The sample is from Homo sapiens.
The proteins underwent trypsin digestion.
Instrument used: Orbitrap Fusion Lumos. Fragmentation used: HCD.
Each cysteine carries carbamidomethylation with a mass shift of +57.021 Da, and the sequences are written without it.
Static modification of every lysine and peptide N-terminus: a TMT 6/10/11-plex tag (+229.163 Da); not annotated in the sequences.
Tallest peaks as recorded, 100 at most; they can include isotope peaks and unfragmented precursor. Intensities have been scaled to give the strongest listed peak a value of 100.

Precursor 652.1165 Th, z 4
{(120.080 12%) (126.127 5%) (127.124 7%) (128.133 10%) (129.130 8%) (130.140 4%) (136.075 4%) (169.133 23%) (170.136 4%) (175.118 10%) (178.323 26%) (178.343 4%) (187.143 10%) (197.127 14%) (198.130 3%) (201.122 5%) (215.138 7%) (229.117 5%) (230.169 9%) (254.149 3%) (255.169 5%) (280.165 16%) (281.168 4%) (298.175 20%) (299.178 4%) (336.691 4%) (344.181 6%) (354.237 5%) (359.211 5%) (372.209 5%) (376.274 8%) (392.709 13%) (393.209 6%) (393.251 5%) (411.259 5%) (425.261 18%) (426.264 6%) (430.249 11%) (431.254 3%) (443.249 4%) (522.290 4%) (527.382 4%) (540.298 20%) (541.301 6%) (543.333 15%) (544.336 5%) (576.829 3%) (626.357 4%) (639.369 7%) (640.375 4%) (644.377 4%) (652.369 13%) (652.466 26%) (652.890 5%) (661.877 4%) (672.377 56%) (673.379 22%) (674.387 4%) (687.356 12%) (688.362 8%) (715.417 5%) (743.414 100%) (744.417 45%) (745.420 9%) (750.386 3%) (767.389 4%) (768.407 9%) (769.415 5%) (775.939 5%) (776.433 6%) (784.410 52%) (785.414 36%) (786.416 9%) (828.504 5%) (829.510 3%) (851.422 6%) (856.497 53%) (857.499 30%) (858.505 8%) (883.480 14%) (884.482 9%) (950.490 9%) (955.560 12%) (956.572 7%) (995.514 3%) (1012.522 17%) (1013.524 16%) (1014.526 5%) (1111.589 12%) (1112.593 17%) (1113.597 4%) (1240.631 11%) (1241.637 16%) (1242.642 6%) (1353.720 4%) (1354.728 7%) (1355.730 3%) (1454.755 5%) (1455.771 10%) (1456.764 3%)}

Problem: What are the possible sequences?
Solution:
  EALEALVPVTIEVEVPFDLHR: 99%

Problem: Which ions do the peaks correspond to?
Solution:
* 175.12 = y1
* 425.26 = y3
* 687.36 = y5
* 344.18 = y5(2+)
* 784.41 = y6
* 392.71 = y6(2+)
* 883.48 = y7
* 1012.52 = y8
* 1111.59 = y9
* 1240.63 = y10
* 1353.72 = y11
* 1454.76 = y12
* 359.21 = b1
* 430.25 = b2
* 543.33 = b3
* 672.38 = b4
* 743.41 = b5
* 856.50 = b6
* 955.56 = b7
* 767.39 = y6-17
* 768.41 = y13-18(2+)
* 644.38 = a4
* 715.42 = a5
* 828.50 = a6
* 169.13 = int. VP-28
* 187.14 = int. TI-28
* 197.13 = int. VP
* 201.12 = int. VT
* 215.14 = int. TI
* 229.12 = int. EV
* 280.17 = int. PVT-18
* 298.18 = int. PVT
* 411.26 = int. PVTI
* 443.25 = int. VTIE
* 639.37 = int. PVTIEV
* 120.08 = F immonium
* 230.17 = whole tag
* 126.13 = tag reporter
* 127.12 = tag reporter
* 128.13 = tag reporter
* 129.13 = tag reporter
* 130.14 = tag reporter
* 170.14 = int. VP-28 13C
* 198.13 = int. VP 13C
* 281.17 = int. PVT-18 13C
* 299.18 = int. PVT 13C
* 393.21 = y6(2+) 13C
* 426.26 = y3 13C
* 431.25 = b2 13C
* 544.34 = b3 13C
* 640.38 = int. PVTIEV 13C
* 673.38 = b4 13C
* 674.39 = b4 13C2
* 688.36 = y5 13C
* 744.42 = b5 13C
* 745.42 = b5 13C2
* 785.41 = y6 13C
* 786.42 = y6 13C2
* 829.51 = a6 13C
* 857.50 = b6 13C
* 858.51 = b6 13C2
* 884.48 = y7 13C
* 956.57 = b7 13C
* 1013.52 = y8 13C
* 1014.53 = y8 13C2
* 1241.64 = y10 13C
* 1242.64 = y10 13C2
* 1354.73 = y11 13C
* 1355.73 = y11 13C2

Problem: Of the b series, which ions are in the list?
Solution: b1, b2, b3, b4, b5, b6 and b7.

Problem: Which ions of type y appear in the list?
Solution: y1, y3, y5, y6, y7, y8, y9, y10, y11 and y12.

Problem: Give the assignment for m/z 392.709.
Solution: The ion y6(2+) accounts for m/z 392.709: the last 6 residues (PFDLHR), charge 2+.